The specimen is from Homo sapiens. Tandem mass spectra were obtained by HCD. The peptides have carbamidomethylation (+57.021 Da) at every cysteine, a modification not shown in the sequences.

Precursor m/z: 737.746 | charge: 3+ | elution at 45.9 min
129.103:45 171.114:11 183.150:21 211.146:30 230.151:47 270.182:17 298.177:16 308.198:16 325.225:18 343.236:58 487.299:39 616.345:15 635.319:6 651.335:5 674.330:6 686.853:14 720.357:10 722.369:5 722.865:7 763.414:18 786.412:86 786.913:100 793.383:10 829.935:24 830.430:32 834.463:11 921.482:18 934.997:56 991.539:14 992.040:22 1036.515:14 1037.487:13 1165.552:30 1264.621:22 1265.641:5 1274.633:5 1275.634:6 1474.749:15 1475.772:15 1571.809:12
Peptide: TKLPLSPPLVEDSAFEPSRK, very high
PTMs: none
Monoisotopic mass: 2210.1947 Da
Bonds covered: 12 of 19
Observed mass: 2210.216 Da
Residues whose order the peaks leave open: T1-K2, P4-L5, P8-L9, S13-A14, P17-K20
Assigned peaks:
129.103 45 y1-H2O
171.114 11 ?
183.150 21 internal LP-CO
211.146 30 internal LP
230.151 47 b2
270.182 17 ?
298.177 16 internal PLS
308.198 16 internal PPL
325.225 18 b3-H2O
343.236 58 b3
487.299 39 y4
616.345 15 y5
635.319 6 ?
651.335 5 internal PPLVED
674.330 6 ?
686.853 14 ?
720.357 10 ?
722.369 5 ?
722.865 7 ?
763.414 18 y6
786.412 86 y14++
786.913 100 y14++ 13C
793.383 10 ?
829.935 24 y15++
830.430 32 y15++ 13C
834.463 11 ?
921.482 18 y8
934.997 56 y17++
991.539 14 y18++
992.040 22 y18++ 13C
1036.515 14 y9
1037.487 13 ?
1165.552 30 y10
1264.621 22 y11
1265.641 5 ?
1274.633 5 ?
1275.634 6 ?
1474.749 15 y13
1475.772 15 ?
1571.809 12 y14